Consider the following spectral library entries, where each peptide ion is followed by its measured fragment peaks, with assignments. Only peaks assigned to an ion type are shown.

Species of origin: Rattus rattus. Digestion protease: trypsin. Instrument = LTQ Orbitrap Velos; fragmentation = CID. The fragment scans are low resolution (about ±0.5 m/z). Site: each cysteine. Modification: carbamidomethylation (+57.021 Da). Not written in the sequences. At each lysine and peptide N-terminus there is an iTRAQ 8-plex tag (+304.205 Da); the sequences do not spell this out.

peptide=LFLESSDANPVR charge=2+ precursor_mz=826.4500
	354.32   8 "y3-NH3"
	371.32   8 "y3"
	390.35   8 "a1"
	418.37   61 "b1"
	419.36   6 "b1 M+1"
	485.35   4 "y4"
	537.39   11 "a2"
	556.34   100 "y5"
	557.35   26 "y5 M+1"
	565.41   39 "b2"
	566.38   9 "b2 M+1"
	650.41   7 "a3"
	671.49   6 "y6"
	678.53   24 "b3"
	679.51   8 "b3 M+1"
	779.65   6 "a4"
	845.51   34 "y8"
	846.51   15 "y8 M+1"
	894.56   7 "b5"
	956.46   7 "y9-H2O"
	963.61   8 "b6-H2O"
	974.54   42 "y9"
	975.59   16 "y9 M+1"
	1078.69   4 "b7-H2O"
	1087.53   61 "y10"
	1088.63   23 "y10 M+1"
	1096.64   66 "b7"
	1097.67   31 "b7 M+1"
	1167.68   5 "b8"
	1234.64   97 "y11"
	1235.65   51 "y11 M+1"
	1281.68   12 "b9"
	1282.66   11 "b9 M+1"
	1477.79   4 "b11"
Reliability: 99%

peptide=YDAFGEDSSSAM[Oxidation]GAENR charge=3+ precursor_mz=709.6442
	289.26   28 "y2"
	418.30   49 "y3"
	419.24   16 "y3 M+1"
	468.42   17 "b1"
	489.30   23 "y4"
	546.37   100 "y5"
	583.39   12 "b2"
	635.36   11 "y12++"
	654.55   43 "b3"
	675.40   14 "y6-H2O"
	746.47   7 "y7-H2O"
	764.40   41 "y7"
	765.48   10 "y7 M+1"
	791.62   8 "b12++"
	801.57   39 "b4"
	802.56   21 "b4 M+1"
	851.49   19 "y8"
	852.46   9 "y8 M+1"
	855.38   11 "b14++"
	938.44   7 "y9"
	987.60   7 "b6"
	1189.77   18 "b8"
Reliability: 99%